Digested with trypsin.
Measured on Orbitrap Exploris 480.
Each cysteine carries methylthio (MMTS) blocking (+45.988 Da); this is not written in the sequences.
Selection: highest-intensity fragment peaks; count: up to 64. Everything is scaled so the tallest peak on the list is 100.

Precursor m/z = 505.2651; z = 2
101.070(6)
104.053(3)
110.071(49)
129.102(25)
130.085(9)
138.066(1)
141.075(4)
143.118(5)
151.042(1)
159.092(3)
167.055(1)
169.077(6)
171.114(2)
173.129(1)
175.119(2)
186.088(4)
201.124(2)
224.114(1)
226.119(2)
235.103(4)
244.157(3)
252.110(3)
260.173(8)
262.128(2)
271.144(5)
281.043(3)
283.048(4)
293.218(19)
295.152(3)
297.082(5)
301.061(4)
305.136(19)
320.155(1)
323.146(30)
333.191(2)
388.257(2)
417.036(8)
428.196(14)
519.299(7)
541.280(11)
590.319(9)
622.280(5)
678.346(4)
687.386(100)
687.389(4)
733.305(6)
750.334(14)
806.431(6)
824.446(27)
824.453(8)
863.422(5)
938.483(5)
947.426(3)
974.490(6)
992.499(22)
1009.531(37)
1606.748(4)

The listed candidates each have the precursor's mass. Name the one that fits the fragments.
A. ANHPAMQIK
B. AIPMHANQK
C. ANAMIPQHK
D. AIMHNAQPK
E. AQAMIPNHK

A; ANHPAMQIK. Count the b and y ions that match: 10 for A, 2 for B, 4 for C, 2 for D and 3 for E.

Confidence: 99%
Explained peaks: 388.26 -> y3, 519.30 -> y4, 687.39 -> y6, 824.45 -> y7, 938.48 -> y8, 186.09 -> b2, 323.15 -> b3, 622.28 -> b6, 750.33 -> b7, 863.42 -> b8, 129.10 -> y1-H2O, 130.09 -> y1-NH3, 305.14 -> b3-H2O, 733.31 -> b7-NH3, 295.15 -> a3, 1009.53 -> p, 224.11 -> internal NH-CO, 252.11 -> internal NH, 428.20 -> internal PAMQ, 541.28 -> internal PAMQI, 101.07 -> imm(Q), 104.05 -> imm(M), 110.07 -> imm(H)